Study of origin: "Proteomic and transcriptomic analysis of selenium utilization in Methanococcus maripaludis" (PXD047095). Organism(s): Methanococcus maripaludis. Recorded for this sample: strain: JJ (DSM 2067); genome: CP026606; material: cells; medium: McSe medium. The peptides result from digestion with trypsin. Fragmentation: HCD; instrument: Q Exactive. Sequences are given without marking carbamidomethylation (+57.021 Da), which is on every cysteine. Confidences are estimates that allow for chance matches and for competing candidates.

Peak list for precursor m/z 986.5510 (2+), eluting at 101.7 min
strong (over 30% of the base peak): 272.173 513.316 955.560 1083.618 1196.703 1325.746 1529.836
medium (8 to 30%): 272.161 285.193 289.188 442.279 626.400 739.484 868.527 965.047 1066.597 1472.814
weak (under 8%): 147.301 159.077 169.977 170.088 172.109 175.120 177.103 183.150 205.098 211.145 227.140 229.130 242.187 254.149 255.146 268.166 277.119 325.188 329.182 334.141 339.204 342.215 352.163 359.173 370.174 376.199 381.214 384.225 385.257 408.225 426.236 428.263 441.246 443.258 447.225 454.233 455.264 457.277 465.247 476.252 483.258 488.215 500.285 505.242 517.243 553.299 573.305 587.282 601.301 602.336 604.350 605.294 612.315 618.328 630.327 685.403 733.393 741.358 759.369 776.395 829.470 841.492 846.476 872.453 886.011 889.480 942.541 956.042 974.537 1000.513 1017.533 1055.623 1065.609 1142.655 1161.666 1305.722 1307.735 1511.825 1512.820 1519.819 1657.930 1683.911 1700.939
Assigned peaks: y1+ +R = 175.120 | y2+ +P = 272.173 | y3+ +I = 385.257 | y4+ +G = 442.279 | y5+ +A = 513.316 | y6+ +I = 626.400 | y7+ +I = 739.484 | y8+ +E = 868.527 | y9+ +S = 955.560 | y10+ +Q = 1083.618 | y11+ +L = 1196.703 | y12+ +E = 1325.746 | y13+ +F = 1472.814 | y14+ +G = 1529.836 | b2+ +SA = 159.077 | b3+ +L = 272.161 | b4+ +K[Carbamyl] = 443.258 | b5+ +G = 500.285 | b7+ +FE = 776.395 | b8+ +L = 889.480 | b9+ +Q = 1017.533 | b16+ = 1700.939 | y2-NH3+ = 255.146 | y10-H2O+ = 1065.609 | y10-NH3+ = 1066.597 | y12-H2O+ = 1307.735 | y14-H2O+ = 1511.825 | b3-H2O+ = 254.149 | b4-NH3+ = 426.236 | b5-NH3+ = 483.258 | b6-NH3+ = 630.327 | b7-NH3+ = 759.369 | b8-NH3+ = 872.453 | b9-NH3+ = 1000.513 | b14-H2O+ = 1512.820 | b16-NH3+ = 1683.911 | GF-CO internal = 177.103 | IP-CO internal = 183.150 | GF internal = 205.098 | IP internal = 211.145 | K[Carbamyl]G internal = 229.130 | GIP internal = 268.166 | FE internal = 277.119 | LK[Carbamyl] internal = 285.193 | LQS internal = 329.182 | GFE internal = 334.141 | AGIP internal = 339.204 | LK[Carbamyl]G internal = 342.215 | K[Carbamyl]GF internal = 376.199 | GFEL internal = 447.225 | K[Carbamyl]GFE internal = 505.242
Possible sequences:
* SALK[Carbamyl]GFELQSEIIAGIPR, probability 90%
Calculated mass: 1971.0789 Da; Bond coverage: 16 of 17; Order taken from the database: S1-A2